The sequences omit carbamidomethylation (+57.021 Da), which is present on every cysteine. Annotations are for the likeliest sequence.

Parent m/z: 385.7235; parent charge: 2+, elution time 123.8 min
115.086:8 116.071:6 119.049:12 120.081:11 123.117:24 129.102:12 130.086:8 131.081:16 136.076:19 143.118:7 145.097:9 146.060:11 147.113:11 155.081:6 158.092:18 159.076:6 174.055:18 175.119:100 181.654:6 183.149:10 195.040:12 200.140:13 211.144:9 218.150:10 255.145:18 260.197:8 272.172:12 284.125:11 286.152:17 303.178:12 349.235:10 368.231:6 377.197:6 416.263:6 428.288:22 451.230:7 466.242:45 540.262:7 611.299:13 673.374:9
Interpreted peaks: 147.113 y1 +K | 260.197 y2 +I | 129.102 y1-H2O | 130.086 y1-NH3 | 200.140 a2
Best candidate: NIPADIK (0.90)
PTMs: none
Theoretical neutral mass: 769.4334 Da
Precursor error: -1.2 ppm
Matched intensity: 9%
Cleavages seen: 2 of 6
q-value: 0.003
Source protein: Conserved protein (Rv2054, O86353)
Residues: 177-183
Order taken from the database: N1-D5

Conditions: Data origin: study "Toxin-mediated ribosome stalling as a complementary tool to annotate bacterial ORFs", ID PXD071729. In terms of species, the sample is from Mycobacterium tuberculosis H37Rv. Digestion enzyme: trypsin. The instrument was Orbitrap Eclipse.